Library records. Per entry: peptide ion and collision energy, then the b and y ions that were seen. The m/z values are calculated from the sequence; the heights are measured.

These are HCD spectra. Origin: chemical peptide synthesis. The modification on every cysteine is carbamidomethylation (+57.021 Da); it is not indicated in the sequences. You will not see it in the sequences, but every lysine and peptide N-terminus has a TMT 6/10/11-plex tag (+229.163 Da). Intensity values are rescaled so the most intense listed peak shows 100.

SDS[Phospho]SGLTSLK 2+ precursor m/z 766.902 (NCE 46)
317.202,59 = b1
376.276,78 = y1
432.229,100 = b2
489.360,17 = y2
576.392,17 = y3
677.440,9 = y4
847.545,2 = y6

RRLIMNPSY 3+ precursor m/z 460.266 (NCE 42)
182.081,14 = y1
269.113,2 = y2
271.690,6 = b2++
328.232,6 = b3++
366.166,2 = y3
384.774,12 = b4++
386.271,3 = b1
450.294,17 = b5++
507.316,100 = b6++
542.372,2 = b2
555.842,3 = b7++
768.541,2 = b4
899.581,1 = b5
1013.624,1 = b6

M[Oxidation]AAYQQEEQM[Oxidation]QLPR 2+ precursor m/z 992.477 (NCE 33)
175.119,18 = y1
272.172,100 = y2
377.206,74 = b1
385.256,32 = y3
448.243,40 = b2
513.314,28 = y4
519.280,63 = b3
660.350,11 = y5
682.343,39 = b4
788.408,28 = y6
810.402,28 = b5
917.451,45 = y7
938.460,25 = b6
1046.494,9 = y8
1067.503,17 = b7
1174.552,18 = y9
1196.546,16 = b8
1302.611,20 = y10
1465.674,13 = y11
1471.640,9 = b10

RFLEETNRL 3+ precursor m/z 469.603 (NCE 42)
132.102,16 = y1
193.639,92 = b1++
267.173,20 = b2++
288.203,13 = y2
323.716,22 = b3++
386.271,16 = b1
388.237,73 = b4++
402.246,29 = y3
452.758,81 = b5++
503.294,100 = y4
560.303,62 = b7++
632.336,60 = y5
646.424,4 = b3
761.379,55 = y6
775.466,7 = b4
874.463,10 = y7
904.509,8 = b5
1005.557,3 = b6
1021.531,8 = y8
1119.600,3 = b7

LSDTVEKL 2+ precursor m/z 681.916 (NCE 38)
343.254,61 = b1
430.286,21 = b2
489.360,48 = y2
545.313,100 = b3
616.369,36 = b7++
618.402,36 = y3
646.361,32 = b4
717.471,20 = y4
745.429,26 = b5
818.518,53 = y5
874.472,32 = b6
933.545,11 = y6
1020.577,42 = y7

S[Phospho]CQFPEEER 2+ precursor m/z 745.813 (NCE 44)
175.119,100 = y1
304.162,75 = y2
397.169,9 = b1
433.204,25 = y3
562.247,4 = y4
659.299,35 = y5
685.258,8 = b3
806.368,15 = y6
832.326,4 = b4
934.427,5 = y7
1094.457,4 = y8

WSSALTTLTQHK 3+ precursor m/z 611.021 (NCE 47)
257.171,21 = y2++
376.276,77 = y1
416.250,22 = b1
503.282,20 = b2
513.335,48 = y2
590.314,48 = b3
641.393,5 = y3
661.351,100 = b4
742.441,9 = y4
774.435,33 = b5
855.525,2 = y5
875.482,11 = b6
976.530,3 = b7